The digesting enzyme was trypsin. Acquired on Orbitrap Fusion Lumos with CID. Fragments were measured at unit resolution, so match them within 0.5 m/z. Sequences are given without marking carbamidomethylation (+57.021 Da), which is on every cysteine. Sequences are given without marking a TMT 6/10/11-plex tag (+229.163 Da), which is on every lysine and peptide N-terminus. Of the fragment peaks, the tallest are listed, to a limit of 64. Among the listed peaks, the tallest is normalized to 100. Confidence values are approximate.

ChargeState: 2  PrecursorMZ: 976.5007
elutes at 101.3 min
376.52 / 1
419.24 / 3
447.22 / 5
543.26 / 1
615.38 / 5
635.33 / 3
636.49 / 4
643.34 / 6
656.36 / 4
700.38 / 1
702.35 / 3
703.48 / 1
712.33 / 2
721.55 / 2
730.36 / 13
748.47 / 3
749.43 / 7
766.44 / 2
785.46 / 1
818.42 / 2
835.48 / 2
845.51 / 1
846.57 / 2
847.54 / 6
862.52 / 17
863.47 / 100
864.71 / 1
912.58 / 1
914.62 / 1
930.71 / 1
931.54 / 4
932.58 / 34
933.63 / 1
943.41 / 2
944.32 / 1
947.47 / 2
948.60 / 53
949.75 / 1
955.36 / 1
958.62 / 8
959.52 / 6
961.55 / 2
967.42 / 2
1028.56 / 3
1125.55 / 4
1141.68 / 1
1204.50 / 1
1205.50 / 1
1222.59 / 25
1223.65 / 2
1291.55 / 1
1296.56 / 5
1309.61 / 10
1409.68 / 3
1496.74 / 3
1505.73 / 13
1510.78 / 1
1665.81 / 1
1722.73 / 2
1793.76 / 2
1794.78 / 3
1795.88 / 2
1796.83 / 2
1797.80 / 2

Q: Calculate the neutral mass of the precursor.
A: A neutral mass of 1950.987 Da follows from (m/z − 1.00728) × 2.

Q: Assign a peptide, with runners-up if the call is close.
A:
1. GCPVSPPGWELSPSPR	confident

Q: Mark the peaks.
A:
543.26,y5
656.36,y6
1028.56,y9
1125.55,y10
1222.59,y11
1309.61,y12
1505.73,y14
447.22,b2
643.34,b4
730.36,b5
1296.56,b10
1409.68,b11
1496.74,b12
419.24,a2
615.38,a4
702.35,a5
1223.65,y11 iso1

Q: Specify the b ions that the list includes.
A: b2, b4, b5, b10, b11 and b12.